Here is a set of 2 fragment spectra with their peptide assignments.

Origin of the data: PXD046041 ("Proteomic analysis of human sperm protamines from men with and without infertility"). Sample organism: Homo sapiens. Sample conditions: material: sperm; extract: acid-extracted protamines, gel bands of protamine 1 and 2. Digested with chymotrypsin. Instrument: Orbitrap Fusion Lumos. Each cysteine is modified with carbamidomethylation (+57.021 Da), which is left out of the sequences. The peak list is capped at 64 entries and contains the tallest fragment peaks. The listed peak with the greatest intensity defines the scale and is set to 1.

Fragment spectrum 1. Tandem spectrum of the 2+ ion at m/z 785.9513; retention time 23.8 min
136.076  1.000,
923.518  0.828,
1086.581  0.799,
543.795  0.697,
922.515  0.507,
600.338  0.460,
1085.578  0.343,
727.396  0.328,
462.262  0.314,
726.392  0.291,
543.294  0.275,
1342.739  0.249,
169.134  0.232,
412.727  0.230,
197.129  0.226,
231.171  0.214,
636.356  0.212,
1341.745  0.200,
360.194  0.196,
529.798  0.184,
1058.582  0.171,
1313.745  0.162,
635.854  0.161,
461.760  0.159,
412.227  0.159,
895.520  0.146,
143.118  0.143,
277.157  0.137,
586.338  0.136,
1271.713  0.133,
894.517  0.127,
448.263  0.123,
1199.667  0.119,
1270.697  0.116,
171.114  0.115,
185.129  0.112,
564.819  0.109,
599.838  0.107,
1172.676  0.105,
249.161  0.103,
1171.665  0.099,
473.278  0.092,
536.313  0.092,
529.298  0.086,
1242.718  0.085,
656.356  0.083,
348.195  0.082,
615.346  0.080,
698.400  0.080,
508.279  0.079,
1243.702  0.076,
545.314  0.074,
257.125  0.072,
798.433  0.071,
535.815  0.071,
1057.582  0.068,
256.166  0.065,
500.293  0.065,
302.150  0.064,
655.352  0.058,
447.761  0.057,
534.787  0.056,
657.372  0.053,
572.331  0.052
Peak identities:
- 231.171: y2 +VL
- 655.352: b7
- 726.392: b8 +A
- 412.227: b9^2+ +P
- 922.515: b10 +V
- 461.760: b10^2+
- 1085.578: b11 +Y
- 543.294: b11^2+
- 599.838: b12^2+ +L
- 698.400: a8
- 894.517: a10
- 1057.582: a11
- 256.166: internal-LAA
- 257.125: internal-GAGA
- 348.195: internal-YLA
- 360.194: internal-PVY
- 473.278: internal-PVYL
- 136.076: imm. Y
What it could be:
  AERIGAGAPVYLAAVL [fairly confident]
Chemical formula: C72H119N19O20 | Share of listed intensity explained: 32% | Neutral mass: 1569.888 Da | Stretches of unproven order: A1-G7, V15-L16

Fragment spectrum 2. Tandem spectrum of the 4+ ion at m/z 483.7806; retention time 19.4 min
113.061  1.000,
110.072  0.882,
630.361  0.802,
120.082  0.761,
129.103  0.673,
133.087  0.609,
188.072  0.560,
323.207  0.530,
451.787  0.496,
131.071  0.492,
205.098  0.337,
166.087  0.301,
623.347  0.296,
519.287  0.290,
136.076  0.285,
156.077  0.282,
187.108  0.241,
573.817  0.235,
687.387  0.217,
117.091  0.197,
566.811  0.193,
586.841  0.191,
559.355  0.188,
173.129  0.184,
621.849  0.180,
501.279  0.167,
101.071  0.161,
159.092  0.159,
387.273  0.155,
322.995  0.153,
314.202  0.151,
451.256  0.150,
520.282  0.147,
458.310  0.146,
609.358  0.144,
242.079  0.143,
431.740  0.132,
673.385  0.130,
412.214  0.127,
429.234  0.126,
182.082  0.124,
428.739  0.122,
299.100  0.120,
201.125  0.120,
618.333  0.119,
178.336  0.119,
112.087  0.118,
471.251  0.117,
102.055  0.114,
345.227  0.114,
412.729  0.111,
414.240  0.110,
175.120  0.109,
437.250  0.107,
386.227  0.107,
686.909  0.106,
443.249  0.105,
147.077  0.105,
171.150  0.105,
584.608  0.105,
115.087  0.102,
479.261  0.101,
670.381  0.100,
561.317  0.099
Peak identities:
- 387.273: y3 +VRL
- 458.310: y4 +A
- 559.355: y5 +T
- 586.841: y10^2+
- 630.361: y11^2+ +S
- 686.909: y12^2+ +I
- 566.811: b10^2+
- 623.347: b11^2+ +I
- 687.387: b12^2+ +Q
- 670.381: y6-NH3
- 621.849: y11-NH3^2+
- 101.071: imm. Q
- 102.055: imm. E
- 112.087: imm. R-NH3
What it could be:
  SKRSTISSREIQTAVRL [confident]
Chemical formula: C80H146N28O27 | Share of listed intensity explained: 19% | Neutral mass: 1931.093 Da | Stretches of unproven order: S1-T5, S8-E10, V15-L17